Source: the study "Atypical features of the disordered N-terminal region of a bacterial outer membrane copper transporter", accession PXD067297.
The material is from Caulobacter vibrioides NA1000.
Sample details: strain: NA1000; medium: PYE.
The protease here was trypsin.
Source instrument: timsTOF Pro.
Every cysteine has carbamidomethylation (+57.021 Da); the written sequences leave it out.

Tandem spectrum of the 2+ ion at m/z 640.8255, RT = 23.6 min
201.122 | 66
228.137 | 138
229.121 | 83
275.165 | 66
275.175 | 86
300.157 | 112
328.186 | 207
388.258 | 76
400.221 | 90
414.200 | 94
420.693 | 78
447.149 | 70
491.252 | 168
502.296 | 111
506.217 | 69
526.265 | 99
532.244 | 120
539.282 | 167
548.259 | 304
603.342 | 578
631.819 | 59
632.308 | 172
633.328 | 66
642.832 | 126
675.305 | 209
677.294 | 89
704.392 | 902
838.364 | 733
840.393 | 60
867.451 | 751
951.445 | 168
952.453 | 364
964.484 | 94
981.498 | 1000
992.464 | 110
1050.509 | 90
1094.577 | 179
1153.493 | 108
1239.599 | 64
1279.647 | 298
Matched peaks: y9+ 981.498, y7+ 704.392, y8+ 867.451, y6+ 603.342, y10+ 1094.577, precursor-NH3++ 632.308, y9++ 491.252, y10-NH3++ 539.282, b3+ 300.157, y5+ 502.296, b4+ 414.200, y9-NH3+ 964.484, internal-TNLA 400.221, y3+ 275.175, y4+ 388.258, precursor-H2O++ 631.819
Suggested sequence: ADINYTTNLAGK
How sure: 0.99
Not ruled out: none found
Modifications: none | Theoretical neutral mass: 1279.6408 Da | Intensity explained: 55% | Backbone bonds with an ion: 8 of 11 | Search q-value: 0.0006 | Protein match: TonB-dependent receptor (CCNA_01189, A0A0H3C7B9) | Position in protein: 575-586 | Organism: Caulobacter vibrioides
Probable second peptide in the scan: IDVIYQQEDR, 2+, precursor 639.82. Ions: b3+ 328.186, y5+ 675.305, y6+ 838.364, y7+ 951.445